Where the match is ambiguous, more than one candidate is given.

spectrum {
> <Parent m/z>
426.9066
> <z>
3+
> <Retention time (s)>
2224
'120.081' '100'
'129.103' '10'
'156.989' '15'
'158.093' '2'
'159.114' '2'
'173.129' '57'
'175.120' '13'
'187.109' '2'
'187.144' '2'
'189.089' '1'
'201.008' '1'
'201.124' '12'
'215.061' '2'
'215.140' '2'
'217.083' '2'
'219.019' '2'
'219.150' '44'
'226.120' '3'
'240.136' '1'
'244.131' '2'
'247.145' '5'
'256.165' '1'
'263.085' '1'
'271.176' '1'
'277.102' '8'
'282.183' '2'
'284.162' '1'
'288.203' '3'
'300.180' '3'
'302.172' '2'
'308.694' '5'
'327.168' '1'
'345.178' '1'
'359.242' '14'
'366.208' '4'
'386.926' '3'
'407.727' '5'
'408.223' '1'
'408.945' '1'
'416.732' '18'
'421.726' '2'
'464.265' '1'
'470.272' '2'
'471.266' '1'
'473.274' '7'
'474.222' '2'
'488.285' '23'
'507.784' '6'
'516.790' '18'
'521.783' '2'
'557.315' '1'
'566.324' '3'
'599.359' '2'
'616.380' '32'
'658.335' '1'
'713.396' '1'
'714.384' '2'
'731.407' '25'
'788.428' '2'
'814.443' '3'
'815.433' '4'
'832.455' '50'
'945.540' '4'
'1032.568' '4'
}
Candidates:
1. FVSLTDKEALR - 99%
Mods: none
Chemical formula: C57H95N15O18
Theoretical neutral mass: 1277.6980 Da
Precursor error: +0.0 ppm
Matched intensity: 89%
Cleavages seen: 10 of 10
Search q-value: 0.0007
Protein's organism: Mytilus edulis
Peak identities:
- imm F, 120.081
- internal-SL-CO, 173.129
- y7, 832.455
- a2, 219.150
- y5, 616.380
- y6, 731.407
- y4, 488.285
- y9++, 516.790
- y7++, 416.732
- y3, 359.242
- y1, 175.120
- internal-SL, 201.124
- y8++, 473.274
- y9-H2O++, 507.784
- y5++, 308.694
- b2, 247.145
- y7-H2O++, 407.727
- y6++, 366.208
- y7-NH3, 815.433
- y8, 945.540
- y9, 1032.568
- y7-H2O, 814.443
- y5-NH3++, 300.180
- y10++, 566.324
- y2, 288.203
- y4-H2O, 470.272
- y6-NH3, 714.384
- internal-DK, 244.131
- internal-VS, 187.109
- internal-VS-CO, 159.114
- internal-SLT, 302.172
- internal-TD, 217.083
- internal-TDKE, 474.222
- internal-LT, 215.140
- y5-NH3, 599.359
- y1-NH3, 158.093
- internal-LT-CO, 187.144
- y10-H2O++, 557.315
- internal-TDK-H2O, 327.168
- y2-NH3, 271.176
- internal-SLT-H2O, 284.162
- internal-TDK, 345.178
- y8-H2O++, 464.265
- internal-TD-CO, 189.089
- y6-H2O, 713.396

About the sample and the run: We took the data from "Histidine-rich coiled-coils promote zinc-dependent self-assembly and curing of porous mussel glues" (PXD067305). The sample comes from Mytilus edulis. The peptides result from digestion with trypsin. Mass spectrometer: Orbitrap Fusion.